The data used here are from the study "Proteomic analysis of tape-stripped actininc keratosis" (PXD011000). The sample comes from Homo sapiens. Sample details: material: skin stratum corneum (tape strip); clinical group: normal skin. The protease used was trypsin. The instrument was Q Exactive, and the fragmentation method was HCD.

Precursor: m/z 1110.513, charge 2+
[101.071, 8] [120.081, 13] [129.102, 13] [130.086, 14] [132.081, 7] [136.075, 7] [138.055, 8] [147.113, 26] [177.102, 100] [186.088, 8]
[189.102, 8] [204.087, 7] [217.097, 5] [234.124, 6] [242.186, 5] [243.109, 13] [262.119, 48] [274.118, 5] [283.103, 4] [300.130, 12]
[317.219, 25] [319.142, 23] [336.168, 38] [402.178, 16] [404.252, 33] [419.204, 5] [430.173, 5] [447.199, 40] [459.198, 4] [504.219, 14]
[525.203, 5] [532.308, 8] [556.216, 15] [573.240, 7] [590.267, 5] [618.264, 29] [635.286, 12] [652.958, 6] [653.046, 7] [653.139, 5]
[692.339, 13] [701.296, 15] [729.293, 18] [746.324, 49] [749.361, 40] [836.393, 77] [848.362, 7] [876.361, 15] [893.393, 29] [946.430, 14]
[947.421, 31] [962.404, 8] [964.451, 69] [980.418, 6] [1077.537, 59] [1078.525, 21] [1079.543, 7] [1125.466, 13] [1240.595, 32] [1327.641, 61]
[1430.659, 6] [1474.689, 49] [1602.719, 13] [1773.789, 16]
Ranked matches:
- [+57.0215]-FGGQGNQFSYIQSGC[+57.0215]QSGIK (toss-up)
Precursor neutral mass: 2219.011 Da
Matched peaks:
101.071 immonium Q
120.081 immonium F
129.102 y1-H2O
130.086 y1-NH3
136.075 immonium Y
147.113 y1
177.102 a1
186.088 GQ internal
234.124 a2
242.186 y2-H2O
243.109 NQ internal
262.119 b2
300.130 QGN internal
317.219 y3
319.142 b3
404.252 y4
419.204 a4
430.173 b4-NH3
447.199 b4
504.219 b5
532.308 y5
590.267 a6
618.264 b6
692.339 y6
729.293 b7-NH3
746.324 b7
749.361 y7
836.393 y8
876.361 b8-NH3
893.393 b8
947.421 y9-NH3
962.404 b9-H2O
964.451 y9
980.418 b9
1077.537 y10
1125.466 b10-H2O
1240.595 y11
1327.641 y12
1474.689 y13